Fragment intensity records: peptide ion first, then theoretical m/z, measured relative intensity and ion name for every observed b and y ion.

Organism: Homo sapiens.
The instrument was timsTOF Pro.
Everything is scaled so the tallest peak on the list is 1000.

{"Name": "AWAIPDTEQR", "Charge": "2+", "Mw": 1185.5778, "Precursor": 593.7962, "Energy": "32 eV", "ions": {"258.12": [622, "b2"], "329.16": [709, "b3"], "442.24": [480, "b4"], "533.27": [588, "y4"], "648.29": [561, "y5"], "745.35": [1000, "y6"], "858.43": [74, "y7"], "929.47": [642, "y8"]}}

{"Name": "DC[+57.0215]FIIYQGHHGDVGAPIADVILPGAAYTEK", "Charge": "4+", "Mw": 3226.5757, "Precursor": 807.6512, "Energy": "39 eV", "ions": {"276.06": [195, "b2"], "377.20": [162, "y3"], "418.71": [170, "y8^2"], "423.13": [149, "b3"], "475.25": [210, "y9^2"], "536.22": [324, "b4"], "540.27": [183, "y4"], "611.30": [80, "y5"], "649.30": [206, "b5"], "682.34": [170, "y6"], "722.31": [275, "b12^2"], "739.36": [431, "y7"], "771.84": [227, "b13^2"], "800.35": [380, "b14^2"], "812.36": [158, "b6"], "835.87": [300, "b15^2"], "836.41": [1000, "y8"], "884.40": [368, "b16^2"], "940.42": [53, "b7"], "940.94": [216, "b17^2"], "949.50": [183, "y9"], "950.51": [38, "y19^2"], "976.46": [183, "b18^2"], "1033.97": [242, "b19^2"], "1062.58": [124, "y10"], "1083.51": [189, "b20^2"], "1134.50": [109, "b9"], "1140.05": [134, "b21^2"], "1144.59": [158, "y23^2"], "1161.65": [158, "y11"], "1271.56": [48, "b10"], "1273.63": [44, "b24^2"]}}

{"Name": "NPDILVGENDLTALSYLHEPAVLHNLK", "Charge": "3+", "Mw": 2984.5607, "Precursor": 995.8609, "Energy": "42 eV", "ions": {"327.13": [97, "b3"], "374.24": [44, "y3"], "440.21": [398, "b4"], "553.30": [515, "b5"], "624.38": [267, "y5"], "652.37": [219, "b6"], "723.45": [495, "y6"], "760.91": [670, "y13^2"], "838.43": [243, "b8"], "891.54": [432, "y8"], "1020.58": [277, "y9"], "1074.58": [422, "y19^2"], "1139.10": [393, "y20^2"], "1167.61": [539, "y21^2"], "1217.14": [417, "y22^2"], "1273.68": [1000, "y23^2"], "1387.74": [315, "y25^2"], "1433.79": [117, "y12"]}}

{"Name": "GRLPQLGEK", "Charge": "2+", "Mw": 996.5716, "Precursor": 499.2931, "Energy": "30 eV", "ions": {"327.21": [741, "b3"], "333.18": [451, "y3"], "424.27": [456, "b4"], "446.26": [352, "y4"], "552.33": [1000, "b5"], "665.41": [492, "b6"], "671.37": [658, "y6"], "722.43": [316, "b7"], "784.46": [218, "y7"], "851.47": [52, "b8"]}}

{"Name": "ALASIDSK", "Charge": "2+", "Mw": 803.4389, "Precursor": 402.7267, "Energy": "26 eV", "ions": {"234.14": [295, "y2"], "349.17": [512, "y3"], "456.28": [179, "b5"], "462.26": [50, "y4"], "549.29": [427, "y5"], "620.32": [1000, "y6"], "733.41": [435, "y7"]}}

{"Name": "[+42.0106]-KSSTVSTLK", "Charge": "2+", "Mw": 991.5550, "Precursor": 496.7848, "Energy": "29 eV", "ions": {"448.28": [416, "y4"], "545.29": [187, "b5"], "547.34": [251, "y5"], "648.39": [419, "y6"], "735.42": [1000, "y7"], "846.46": [138, "b8"]}}

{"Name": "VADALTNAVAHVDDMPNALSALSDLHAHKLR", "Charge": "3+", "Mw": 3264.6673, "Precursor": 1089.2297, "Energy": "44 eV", "ions": {"286.14": [600, "b3"], "416.30": [374, "y3"], "437.77": [1000, "y7^2"], "470.26": [365, "b5"], "538.80": [965, "y9^2"], "624.39": [443, "y5"], "630.86": [991, "y11^2"], "639.33": [87, "b13^2"], "674.38": [931, "y12^2"], "685.35": [739, "b7"], "756.39": [756, "b8"], "761.45": [583, "y6"], "823.46": [617, "y15^2"], "855.46": [887, "b9"], "871.99": [965, "y16^2"], "874.54": [644, "y7"], "926.49": [426, "b10"], "937.51": [913, "y17^2"], "989.56": [409, "y8"], "995.02": [400, "y18^2"], "1052.53": [652, "y19^2"], "1076.60": [278, "y9"], "1102.07": [991, "y20^2"], "1162.62": [78, "b12"], "1170.60": [374, "y21^2"], "1189.68": [913, "y10"], "1206.12": [548, "y22^2"], "1255.65": [931, "y23^2"], "1260.72": [469, "y11"], "1398.71": [678, "y26^2"], "1490.77": [426, "y28^2"]}}